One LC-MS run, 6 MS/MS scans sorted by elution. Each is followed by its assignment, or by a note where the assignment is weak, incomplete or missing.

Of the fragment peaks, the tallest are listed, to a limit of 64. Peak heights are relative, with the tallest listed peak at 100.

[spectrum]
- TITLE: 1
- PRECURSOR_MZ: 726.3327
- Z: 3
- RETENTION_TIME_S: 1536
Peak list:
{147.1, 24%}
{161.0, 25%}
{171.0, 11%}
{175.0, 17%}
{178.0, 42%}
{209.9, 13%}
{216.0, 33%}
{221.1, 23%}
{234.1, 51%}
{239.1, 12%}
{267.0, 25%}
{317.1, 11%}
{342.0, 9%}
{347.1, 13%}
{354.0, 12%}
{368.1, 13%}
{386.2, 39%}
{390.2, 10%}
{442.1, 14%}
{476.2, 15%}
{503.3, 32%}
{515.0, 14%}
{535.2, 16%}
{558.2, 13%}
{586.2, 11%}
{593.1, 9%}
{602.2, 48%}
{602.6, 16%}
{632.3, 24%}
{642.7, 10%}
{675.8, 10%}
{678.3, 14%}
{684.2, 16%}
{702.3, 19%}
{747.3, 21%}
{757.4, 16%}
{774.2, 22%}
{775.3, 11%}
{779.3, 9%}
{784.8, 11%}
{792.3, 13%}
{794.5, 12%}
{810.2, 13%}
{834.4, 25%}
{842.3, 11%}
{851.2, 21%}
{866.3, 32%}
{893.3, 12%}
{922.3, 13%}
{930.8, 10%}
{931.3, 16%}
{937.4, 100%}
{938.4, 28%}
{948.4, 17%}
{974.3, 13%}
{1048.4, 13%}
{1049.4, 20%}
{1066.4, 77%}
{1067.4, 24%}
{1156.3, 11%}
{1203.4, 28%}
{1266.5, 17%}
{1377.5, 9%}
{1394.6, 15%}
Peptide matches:
1. KTSQLTDHS(+27.99)EETNSDELSK	80%
Peak identities:
m/z 147.1: y1
m/z 234.1: y2
m/z 347.1: y3
m/z 476.2: y4
m/z 678.3: y6
m/z 792.3: y7
m/z 893.3: y8
m/z 1266.5: y11
m/z 702.3: y12(2+)
m/z 810.2: y14(2+)
m/z 931.3: y16(2+)
m/z 974.3: y17(2+)
m/z 317.1: b3
m/z 558.2: b5
m/z 386.2: b10(3+)
m/z 851.2: b15(2+)
m/z 216.0: y2-H2O
m/z 757.4: b7-NH3
m/z 842.3: b15-H2O(2+)
m/z 774.2: b7 or y7-H2O

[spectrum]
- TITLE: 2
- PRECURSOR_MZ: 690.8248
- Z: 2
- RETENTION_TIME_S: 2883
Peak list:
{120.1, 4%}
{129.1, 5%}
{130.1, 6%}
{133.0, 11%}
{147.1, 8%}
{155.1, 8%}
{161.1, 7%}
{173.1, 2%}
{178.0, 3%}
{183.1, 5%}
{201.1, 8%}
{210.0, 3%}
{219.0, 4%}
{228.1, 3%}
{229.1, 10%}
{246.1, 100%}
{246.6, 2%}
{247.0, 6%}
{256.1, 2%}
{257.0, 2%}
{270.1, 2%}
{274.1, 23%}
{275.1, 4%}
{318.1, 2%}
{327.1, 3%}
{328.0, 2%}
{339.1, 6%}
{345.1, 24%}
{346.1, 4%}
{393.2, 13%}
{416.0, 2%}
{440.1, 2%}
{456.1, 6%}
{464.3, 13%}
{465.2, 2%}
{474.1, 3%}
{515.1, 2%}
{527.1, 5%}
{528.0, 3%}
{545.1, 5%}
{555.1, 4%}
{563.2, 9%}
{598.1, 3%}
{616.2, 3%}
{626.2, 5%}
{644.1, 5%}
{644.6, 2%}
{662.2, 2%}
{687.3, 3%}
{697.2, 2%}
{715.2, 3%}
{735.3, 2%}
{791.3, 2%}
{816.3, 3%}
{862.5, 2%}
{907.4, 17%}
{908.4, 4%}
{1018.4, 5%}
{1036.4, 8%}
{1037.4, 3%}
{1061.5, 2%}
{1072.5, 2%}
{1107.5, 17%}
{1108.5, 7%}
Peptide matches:
1. C(+57.02)LAEGS(+27.99)GDVAFVK	85%
Peak identities:
m/z 147.1: y1
m/z 393.2: y3
m/z 464.3: y4
m/z 563.2: y5
m/z 907.4: y9
m/z 1036.4: y10
m/z 1107.5: y11
m/z 274.1: b2
m/z 345.1: b3
m/z 474.1: b4
m/z 129.1: y1-H2O
m/z 130.1: y1-NH3
m/z 228.1: y2-H2O
m/z 229.1: y2-NH3
m/z 1018.4: y10-H2O
m/z 256.1: b2-H2O
m/z 327.1: b3-H2O
m/z 133.0: a1
m/z 246.1: a2 or y2
m/z 120.1: Imm-F
m/z 465.2: y4 isotope
m/z 908.4: y9 isotope
m/z 1037.4: y10 isotope
m/z 1108.5: y11 isotope

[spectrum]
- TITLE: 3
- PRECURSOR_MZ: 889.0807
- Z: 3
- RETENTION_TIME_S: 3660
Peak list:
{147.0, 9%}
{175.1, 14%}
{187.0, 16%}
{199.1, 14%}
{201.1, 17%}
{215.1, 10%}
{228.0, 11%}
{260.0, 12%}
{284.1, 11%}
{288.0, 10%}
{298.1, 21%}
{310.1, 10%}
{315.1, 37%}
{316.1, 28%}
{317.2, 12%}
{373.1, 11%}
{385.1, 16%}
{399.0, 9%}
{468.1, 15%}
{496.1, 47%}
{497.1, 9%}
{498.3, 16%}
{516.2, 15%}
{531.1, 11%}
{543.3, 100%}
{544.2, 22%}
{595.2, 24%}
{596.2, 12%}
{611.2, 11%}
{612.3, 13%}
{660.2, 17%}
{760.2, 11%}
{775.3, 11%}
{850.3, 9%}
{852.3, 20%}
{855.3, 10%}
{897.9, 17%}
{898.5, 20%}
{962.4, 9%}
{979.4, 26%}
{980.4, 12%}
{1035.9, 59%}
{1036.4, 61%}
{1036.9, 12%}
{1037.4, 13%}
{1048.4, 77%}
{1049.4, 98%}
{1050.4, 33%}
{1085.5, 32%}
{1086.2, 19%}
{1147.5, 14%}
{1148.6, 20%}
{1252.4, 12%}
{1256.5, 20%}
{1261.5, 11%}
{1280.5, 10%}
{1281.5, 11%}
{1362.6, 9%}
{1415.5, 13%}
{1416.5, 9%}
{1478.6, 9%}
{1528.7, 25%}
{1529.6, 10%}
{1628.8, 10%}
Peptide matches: no reliable match

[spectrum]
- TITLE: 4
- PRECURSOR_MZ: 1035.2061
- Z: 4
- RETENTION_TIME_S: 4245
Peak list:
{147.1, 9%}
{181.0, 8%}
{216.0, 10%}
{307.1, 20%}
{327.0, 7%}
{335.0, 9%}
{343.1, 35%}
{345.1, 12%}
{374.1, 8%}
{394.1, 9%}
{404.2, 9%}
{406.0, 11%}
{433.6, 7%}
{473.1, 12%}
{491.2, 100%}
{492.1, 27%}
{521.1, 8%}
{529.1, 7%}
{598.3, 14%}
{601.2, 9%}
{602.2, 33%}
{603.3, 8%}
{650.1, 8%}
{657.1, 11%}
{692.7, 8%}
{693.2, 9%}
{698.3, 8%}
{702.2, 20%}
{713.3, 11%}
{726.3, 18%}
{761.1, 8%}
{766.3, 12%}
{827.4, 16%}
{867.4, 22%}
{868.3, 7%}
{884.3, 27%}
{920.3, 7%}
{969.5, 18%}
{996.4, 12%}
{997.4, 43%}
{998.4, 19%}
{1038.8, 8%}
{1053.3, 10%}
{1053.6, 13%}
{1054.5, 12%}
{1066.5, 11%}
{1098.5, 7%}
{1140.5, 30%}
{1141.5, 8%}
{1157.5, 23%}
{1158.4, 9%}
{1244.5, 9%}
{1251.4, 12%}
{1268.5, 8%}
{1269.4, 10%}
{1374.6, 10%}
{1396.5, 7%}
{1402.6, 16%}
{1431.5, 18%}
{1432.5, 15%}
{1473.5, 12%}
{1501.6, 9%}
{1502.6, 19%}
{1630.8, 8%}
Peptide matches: unassigned

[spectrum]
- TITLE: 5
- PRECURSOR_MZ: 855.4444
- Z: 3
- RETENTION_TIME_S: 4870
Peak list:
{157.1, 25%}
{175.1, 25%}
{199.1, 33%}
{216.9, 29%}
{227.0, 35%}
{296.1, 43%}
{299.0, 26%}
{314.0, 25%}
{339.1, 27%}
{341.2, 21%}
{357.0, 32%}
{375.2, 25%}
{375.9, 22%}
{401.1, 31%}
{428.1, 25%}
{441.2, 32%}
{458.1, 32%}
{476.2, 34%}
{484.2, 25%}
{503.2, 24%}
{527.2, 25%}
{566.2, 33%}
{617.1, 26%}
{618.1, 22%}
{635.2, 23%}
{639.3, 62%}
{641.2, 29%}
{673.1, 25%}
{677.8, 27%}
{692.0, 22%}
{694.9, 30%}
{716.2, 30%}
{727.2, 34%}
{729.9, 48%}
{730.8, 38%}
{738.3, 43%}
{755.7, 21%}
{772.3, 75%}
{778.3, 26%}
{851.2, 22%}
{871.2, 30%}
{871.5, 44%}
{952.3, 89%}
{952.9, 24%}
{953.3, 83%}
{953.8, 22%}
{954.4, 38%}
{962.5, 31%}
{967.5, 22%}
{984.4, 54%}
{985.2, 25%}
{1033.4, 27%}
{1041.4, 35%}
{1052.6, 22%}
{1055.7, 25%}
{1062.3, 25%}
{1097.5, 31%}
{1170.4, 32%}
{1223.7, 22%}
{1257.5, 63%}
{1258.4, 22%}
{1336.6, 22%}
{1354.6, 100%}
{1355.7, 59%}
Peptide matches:
1. VGQELNMVILLPSESTDVYTVEK	99%
Peak identities:
m/z 375.2: y3
m/z 476.2: y4
m/z 639.3: y5
m/z 738.3: y6
m/z 1041.4: y9
m/z 1170.4: y10
m/z 1257.5: y11
m/z 1354.6: y12
m/z 677.8: y12(2+)
m/z 962.5: y17(2+)
m/z 157.1: b2
m/z 527.2: b5
m/z 641.2: b6
m/z 772.3: b7
m/z 871.5: b8
m/z 984.4: b9
m/z 1097.5: b10
m/z 1336.6: y12-H2O
m/z 967.5: b9-NH3
m/z 1258.4: y11 isotope
m/z 1355.7: y12 isotope

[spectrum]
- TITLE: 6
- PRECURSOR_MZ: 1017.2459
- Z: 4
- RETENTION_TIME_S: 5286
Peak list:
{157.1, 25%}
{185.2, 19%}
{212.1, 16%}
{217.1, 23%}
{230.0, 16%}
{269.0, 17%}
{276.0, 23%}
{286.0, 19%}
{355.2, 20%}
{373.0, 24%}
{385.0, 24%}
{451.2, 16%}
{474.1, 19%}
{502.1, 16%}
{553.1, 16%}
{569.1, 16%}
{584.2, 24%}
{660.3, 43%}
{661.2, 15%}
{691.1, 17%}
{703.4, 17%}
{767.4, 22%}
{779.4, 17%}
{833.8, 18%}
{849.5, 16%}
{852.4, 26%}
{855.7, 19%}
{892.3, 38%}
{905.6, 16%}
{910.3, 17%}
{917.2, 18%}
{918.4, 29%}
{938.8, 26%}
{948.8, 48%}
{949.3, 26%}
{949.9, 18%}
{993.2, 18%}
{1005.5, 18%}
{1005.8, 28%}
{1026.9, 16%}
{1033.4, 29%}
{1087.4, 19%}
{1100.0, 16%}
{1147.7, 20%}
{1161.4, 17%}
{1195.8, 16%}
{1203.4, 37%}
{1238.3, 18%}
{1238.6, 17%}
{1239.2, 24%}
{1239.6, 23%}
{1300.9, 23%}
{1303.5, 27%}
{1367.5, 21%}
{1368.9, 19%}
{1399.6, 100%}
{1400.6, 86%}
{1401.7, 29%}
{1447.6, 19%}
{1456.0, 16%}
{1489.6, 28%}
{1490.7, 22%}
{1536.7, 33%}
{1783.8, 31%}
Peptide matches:
1. ALSQTTISWTPFQESSEYIISC(+57.02)HPVGIDEEPLQFR	90%
Peak identities:
m/z 660.3: y5
m/z 918.4: y7
m/z 1033.4: y8
m/z 1203.4: y10
m/z 1399.6: y12
m/z 1536.7: y13
m/z 1783.8: y15
m/z 892.3: y15(2+)
m/z 948.8: y16(2+)
m/z 1005.8: y17(2+)
m/z 1087.4: y18(2+)
m/z 1238.3: y21(2+)
m/z 1303.5: y22(2+)
m/z 1367.5: y23(2+)
m/z 1489.6: y25(2+)
m/z 993.2: y25(3+)
m/z 1026.9: y26(3+)
m/z 185.2: b2
m/z 584.2: b6-H2O
m/z 661.2: y5 isotope
m/z 1400.6: y12 isotope

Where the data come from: The protease used was trypsin. Fragmentation type: HCD. The fragment scans are low resolution (about ±0.5 m/z).